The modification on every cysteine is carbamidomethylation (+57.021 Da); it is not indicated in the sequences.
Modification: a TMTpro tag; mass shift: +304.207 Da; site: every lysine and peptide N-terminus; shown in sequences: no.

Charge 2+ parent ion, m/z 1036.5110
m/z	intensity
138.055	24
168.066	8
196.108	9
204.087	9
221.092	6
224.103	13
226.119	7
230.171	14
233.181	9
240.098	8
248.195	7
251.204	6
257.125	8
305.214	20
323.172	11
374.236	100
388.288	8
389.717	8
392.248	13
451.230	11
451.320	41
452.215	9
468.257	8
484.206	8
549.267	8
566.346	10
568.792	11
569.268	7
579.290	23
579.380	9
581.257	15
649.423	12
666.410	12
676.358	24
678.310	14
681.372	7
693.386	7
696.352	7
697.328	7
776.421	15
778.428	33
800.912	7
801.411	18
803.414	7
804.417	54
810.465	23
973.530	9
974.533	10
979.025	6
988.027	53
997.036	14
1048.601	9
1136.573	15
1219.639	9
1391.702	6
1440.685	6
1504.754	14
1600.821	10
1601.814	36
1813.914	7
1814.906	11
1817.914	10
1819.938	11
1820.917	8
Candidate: S[Phospho]PPSTGSTYGSSQK (confidence 90%)
Modifications: phosphorylation on S1 | Chemical formula: C73[13C]14H141N18[15N]4O33P | Monoisotopic mass: 2071.0120 Da | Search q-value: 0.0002 | Protein match: Thyroid hormone receptor-associated protein 3 (THRAP3, Q9Y2W1) | Residues: 320-333
Matched peaks: 451.320 [y1], 810.465 [y5], 305.214 [tag ion], 666.410 [y3], 974.533 [y6 isotope], 1600.821 [y13], 973.530 [y6], 579.380 [y2], 800.912 [y13++], 569.268 [b2]

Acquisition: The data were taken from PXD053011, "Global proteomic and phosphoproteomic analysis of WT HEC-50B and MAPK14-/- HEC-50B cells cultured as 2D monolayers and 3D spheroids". organism=Homo sapiens. The sample: strain: HEC-50B; material: cells; time: 12 days culture; extract: phosphopeptides (Fe-NTA enrichment); mixed conditions: wild type and MAPK14 knockout, 2D monolayer and 3D spheroid; fraction: 4. Digestion protease: trypsin. Instrument = Orbitrap Exploris 480; fragmentation = HCD.